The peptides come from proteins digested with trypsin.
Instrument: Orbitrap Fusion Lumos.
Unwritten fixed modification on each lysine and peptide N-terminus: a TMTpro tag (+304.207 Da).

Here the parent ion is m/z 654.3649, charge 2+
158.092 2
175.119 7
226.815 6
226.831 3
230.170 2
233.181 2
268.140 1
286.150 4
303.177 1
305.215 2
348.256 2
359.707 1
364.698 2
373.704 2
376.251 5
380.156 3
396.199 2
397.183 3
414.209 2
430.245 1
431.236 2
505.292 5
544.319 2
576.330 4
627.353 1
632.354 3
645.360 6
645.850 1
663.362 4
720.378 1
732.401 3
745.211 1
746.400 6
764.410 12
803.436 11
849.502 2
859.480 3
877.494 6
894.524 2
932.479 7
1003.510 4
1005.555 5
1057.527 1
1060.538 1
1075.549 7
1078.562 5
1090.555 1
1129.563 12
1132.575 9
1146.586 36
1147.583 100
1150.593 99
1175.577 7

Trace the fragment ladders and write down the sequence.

For precursor m/z 654.3649 and charge 2+: neutral mass 1306.715 Da.

The y-ion series, read from the C-terminus, with a start of 19.018 (water plus a proton):
y1 175.119: +156.101 = R
y2 303.177: +128.058 = Q
y3 431.236: +128.059 = Q
y4 544.319: +113.083 = L/I
y6 732.401: +188.082 = a gap that could be S + T
y7 803.436: +71.035 = A
y8 932.479: +129.043 = E
From the last y ion to the whole peptide (MH+): 375.24 = A with the terminal +304.21

b series | from N-terminus | start H+ (1.007):
b1 376.251: +375.244 = A with the terminal +304.21
b2 505.292: +129.041 = E
b3 576.330: +71.038 = A
b4 663.362: +87.032 = S
b5 764.410: +101.048 = T
b6 877.494: +113.084 = L/I
b7 1005.555: +128.061 = Q
End of the b ladder to MH+ - H2O: 284.16 = a gap that could be Q + R

Assigned peptide AEASTLQQR, theoretical mass 1306.717 Da. These steps cannot tell L from I.

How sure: very strong, 99%
Ion assignments:
b5+	764.410
y7+	803.436
y8+	932.479
y1+	175.119
b6+	877.494
b5-H2O+	746.400
b1+	376.251
b2+	505.292
b7+	1005.555
b4+	663.362
y2-NH3+	286.150
b3+	576.330
b6-H2O+	859.480
y6+	732.401
y3-NH3+	414.209
y4+	544.319
y3+	431.236
cleaved tag	305.215
a1+	348.256
y1-NH3+	158.092
a6+	849.502
y2+	303.177
p-NH3++	645.850
y5-H2O+	627.353